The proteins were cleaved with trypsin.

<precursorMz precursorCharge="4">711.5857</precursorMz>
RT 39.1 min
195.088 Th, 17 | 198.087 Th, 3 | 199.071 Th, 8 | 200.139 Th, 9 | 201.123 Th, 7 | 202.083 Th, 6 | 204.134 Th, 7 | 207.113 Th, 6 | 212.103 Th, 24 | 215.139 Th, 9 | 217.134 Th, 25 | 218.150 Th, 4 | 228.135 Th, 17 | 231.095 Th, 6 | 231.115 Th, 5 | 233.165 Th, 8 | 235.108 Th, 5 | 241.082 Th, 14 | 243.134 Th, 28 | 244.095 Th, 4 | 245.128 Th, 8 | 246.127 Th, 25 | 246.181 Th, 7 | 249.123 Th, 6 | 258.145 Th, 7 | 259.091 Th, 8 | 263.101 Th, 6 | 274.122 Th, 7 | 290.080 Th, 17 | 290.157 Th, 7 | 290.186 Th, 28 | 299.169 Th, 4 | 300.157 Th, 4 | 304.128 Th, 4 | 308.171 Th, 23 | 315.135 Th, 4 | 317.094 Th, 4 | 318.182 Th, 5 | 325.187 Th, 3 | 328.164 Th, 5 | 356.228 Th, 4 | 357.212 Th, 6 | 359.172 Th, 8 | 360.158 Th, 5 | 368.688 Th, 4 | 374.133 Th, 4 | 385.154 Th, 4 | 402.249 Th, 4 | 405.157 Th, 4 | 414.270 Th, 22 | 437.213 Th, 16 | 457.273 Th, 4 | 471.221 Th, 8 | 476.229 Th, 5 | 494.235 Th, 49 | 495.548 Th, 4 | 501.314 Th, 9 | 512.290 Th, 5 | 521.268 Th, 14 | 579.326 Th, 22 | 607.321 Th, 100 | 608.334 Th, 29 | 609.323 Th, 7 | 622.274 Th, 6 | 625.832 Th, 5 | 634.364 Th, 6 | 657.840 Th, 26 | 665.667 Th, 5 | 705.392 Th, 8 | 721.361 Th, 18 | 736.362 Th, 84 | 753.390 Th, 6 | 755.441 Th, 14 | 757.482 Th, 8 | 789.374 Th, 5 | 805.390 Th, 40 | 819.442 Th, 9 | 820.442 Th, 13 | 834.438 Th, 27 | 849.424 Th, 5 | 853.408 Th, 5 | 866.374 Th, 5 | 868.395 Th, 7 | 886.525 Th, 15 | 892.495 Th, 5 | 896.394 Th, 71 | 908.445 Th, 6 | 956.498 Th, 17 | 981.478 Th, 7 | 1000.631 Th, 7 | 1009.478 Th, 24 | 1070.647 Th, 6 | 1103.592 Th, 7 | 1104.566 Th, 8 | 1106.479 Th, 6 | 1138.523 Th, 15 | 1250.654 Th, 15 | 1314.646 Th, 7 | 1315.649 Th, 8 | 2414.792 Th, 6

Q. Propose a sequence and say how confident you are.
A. HGIEGIEC(cam)LEEFDPNFHNAIM(ox)QVK
Confidence in the match: 0.99
Close rivals: -

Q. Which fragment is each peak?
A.
607.321 b6
736.362 b7
896.394 b8
494.235 b5
608.334 b6+i
243.134 internal-IE
657.840 y11^2
246.127 internal-C(cam)L-28
212.103 internal-PN
1009.478 b9
308.171 b3
579.326 a6
956.498 y8
195.088 b2
290.080 internal-EC(cam)
437.213 b4
1250.654 y11-64
1138.523 b10
241.082 internal-EE-18
755.441 y7-64
521.268 y4
215.139 internal-IE-28
819.442 y7
359.172 internal-PNF
1315.649 y11+i
259.091 internal-EE
705.392 y6
246.181 y2
290.157 b3-18
1314.646 y11
274.122 internal-C(cam)L
868.395 a8
981.478 a9
357.212 y3-17
231.095 internal-EE-28
634.364 y5
263.101 internal-FD
853.408 y14^2
476.229 b5-18
360.158 internal-FDP
625.832 y11-64^2
235.108 internal-FD-28
892.495 y8-64
368.688 b7^2
356.228 y3-18
457.273 y4-64
299.169 internal-NAI
300.157 internal-GIE
Likely also present: VAGEHNILPASTNPTIPFTVNTEAEHMDMLMVC(cam)HHLDK, 6+, precursor 712.51. Ions: b3 228.135, y4 512.290, b7 721.361, b8 834.438, y7 908.445